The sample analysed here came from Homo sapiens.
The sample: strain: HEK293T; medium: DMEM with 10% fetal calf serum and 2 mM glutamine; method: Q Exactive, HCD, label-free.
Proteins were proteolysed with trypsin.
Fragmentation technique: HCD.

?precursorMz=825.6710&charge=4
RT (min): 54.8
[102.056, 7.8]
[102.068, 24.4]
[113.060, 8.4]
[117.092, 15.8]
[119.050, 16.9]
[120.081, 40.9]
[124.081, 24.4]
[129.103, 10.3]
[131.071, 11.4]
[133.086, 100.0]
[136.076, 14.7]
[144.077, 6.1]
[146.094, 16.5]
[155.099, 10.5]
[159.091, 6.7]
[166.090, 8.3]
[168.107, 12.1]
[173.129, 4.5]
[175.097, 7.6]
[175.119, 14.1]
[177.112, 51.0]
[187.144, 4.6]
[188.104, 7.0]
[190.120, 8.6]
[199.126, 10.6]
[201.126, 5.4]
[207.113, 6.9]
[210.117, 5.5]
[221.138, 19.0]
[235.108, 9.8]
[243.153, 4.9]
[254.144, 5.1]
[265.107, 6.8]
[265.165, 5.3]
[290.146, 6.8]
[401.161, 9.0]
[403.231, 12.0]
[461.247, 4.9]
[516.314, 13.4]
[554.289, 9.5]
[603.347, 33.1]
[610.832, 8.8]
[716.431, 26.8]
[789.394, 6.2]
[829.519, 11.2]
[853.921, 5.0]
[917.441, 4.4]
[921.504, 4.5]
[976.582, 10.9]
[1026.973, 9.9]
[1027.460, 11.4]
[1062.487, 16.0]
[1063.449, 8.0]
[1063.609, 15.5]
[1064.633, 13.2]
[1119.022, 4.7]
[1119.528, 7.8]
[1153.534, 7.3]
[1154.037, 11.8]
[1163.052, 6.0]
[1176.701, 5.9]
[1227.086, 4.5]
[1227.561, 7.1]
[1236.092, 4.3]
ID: HLRGDQITWIGGNEEGC[Carbamidomethyl]EAISFLLSLIDR
ID confidence: confident
Could also be: none found
Mods: carbamidomethylation on C17; Elemental formula: C144H227N41O46S; Precursor error: +4.4 ppm; Matched intensity: 39%; Protein match: Prolyl hydroxylase EGLN3 (EGLN3, Q9H6Z9); Location: 72-100; Neutral mass: 3298.655 Da
Interpreted peaks:
[102.056, 7.8] (imm(E))
[102.068, 24.4] (?)
[113.060, 8.4] (?)
[117.092, 15.8] (?)
[119.050, 16.9] (?)
[120.081, 40.9] (imm(F))
[124.081, 24.4] (?)
[129.103, 10.3] (?)
[131.071, 11.4] (?)
[133.086, 100.0] (?)
[136.076, 14.7] (?)
[144.077, 6.1] (?)
[146.094, 16.5] (?)
[155.099, 10.5] (?)
[159.091, 6.7] (imm(W))
[166.090, 8.3] (?)
[168.107, 12.1] (?)
[173.129, 4.5] (?)
[175.097, 7.6] (?)
[175.119, 14.1] (y1)
[177.112, 51.0] (?)
[187.144, 4.6] (?)
[188.104, 7.0] (?)
[190.120, 8.6] (?)
[199.126, 10.6] (?)
[201.126, 5.4] (?)
[207.113, 6.9] (?)
[210.117, 5.5] (?)
[221.138, 19.0] (?)
[235.108, 9.8] (?)
[243.153, 4.9] (?)
[254.144, 5.1] (?)
[265.107, 6.8] (?)
[265.165, 5.3] (?)
[290.146, 6.8] (y2)
[401.161, 9.0] (?)
[403.231, 12.0] (y3)
[461.247, 4.9] (b8++)
[516.314, 13.4] (y4)
[554.289, 9.5] (b9++)
[603.347, 33.1] (y5)
[610.832, 8.8] (b10++)
[716.431, 26.8] (y6)
[789.394, 6.2] (b14++)
[829.519, 11.2] (y7)
[853.921, 5.0] (b15++)
[917.441, 4.4] (?)
[921.504, 4.5] (b8)
[976.582, 10.9] (y8)
[1026.973, 9.9] (b18++)
[1027.460, 11.4] (?)
[1062.487, 16.0] (b19++)
[1063.449, 8.0] (?)
[1063.609, 15.5] (y9)
[1064.633, 13.2] (?)
[1119.022, 4.7] (b20++)
[1119.528, 7.8] (b20++ iso1)
[1153.534, 7.3] (b21-H2O++)
[1154.037, 11.8] (b21-NH3++)
[1163.052, 6.0] (?)
[1176.701, 5.9] (y10)
[1227.086, 4.5] (b22-H2O++)
[1227.561, 7.1] (b22-NH3++)
[1236.092, 4.3] (b22++)